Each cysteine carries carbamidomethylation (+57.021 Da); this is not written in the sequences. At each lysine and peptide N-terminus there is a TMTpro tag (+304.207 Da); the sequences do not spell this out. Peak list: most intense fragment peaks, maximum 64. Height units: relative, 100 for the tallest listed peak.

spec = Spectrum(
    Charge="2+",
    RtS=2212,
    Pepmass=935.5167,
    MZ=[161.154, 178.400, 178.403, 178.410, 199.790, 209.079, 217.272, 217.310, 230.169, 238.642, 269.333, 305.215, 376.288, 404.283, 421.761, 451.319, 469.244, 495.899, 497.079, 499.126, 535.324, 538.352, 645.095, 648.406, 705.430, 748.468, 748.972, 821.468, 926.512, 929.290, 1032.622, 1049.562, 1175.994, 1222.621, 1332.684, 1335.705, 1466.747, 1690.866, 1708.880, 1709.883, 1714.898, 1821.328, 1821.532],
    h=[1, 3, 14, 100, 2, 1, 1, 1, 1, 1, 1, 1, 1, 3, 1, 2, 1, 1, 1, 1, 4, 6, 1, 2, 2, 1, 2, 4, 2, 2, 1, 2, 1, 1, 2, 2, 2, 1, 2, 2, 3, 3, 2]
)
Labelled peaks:
305.215  tag ion
376.288  a1
404.283  b1
451.319  y1
535.324  b2
538.352  y2
648.406  b3
705.430  b4
821.468  y5
926.512  p-18^2
1049.562  b7
1222.621  y9
1332.684  b10
1335.705  y10
1466.747  y11
First choice: VMLGETNPADSK
Certainty: 99%
PTMs: only the fixed ones | Calculated mass: 1869.0163 Da | Cleavages seen: 7 of 11 | Neutral mass: 1869.019 Da | Residues whose order the peaks leave open: E5-N7, P8-D10

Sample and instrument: Organism of origin: Homo sapiens. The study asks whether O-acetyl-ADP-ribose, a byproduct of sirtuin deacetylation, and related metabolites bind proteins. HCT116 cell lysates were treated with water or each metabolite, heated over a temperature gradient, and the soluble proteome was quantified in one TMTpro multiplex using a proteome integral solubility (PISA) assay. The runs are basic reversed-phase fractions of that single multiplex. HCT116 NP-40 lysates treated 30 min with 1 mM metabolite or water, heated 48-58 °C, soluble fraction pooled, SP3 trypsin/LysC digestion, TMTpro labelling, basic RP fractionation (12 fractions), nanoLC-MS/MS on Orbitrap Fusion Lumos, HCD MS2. Recorded for this sample: strain: HCT116; material: cell lysate; extract: soluble fraction after 48-58 °C heat gradient; multiplexed treatments: water control, O-acetyl-ADP-ribose, ADP-ribose, nicotinamide, NAD, AMP (1 mM each). Enzyme: trypsin. Run on Orbitrap Fusion Lumos, fragmented with HCD.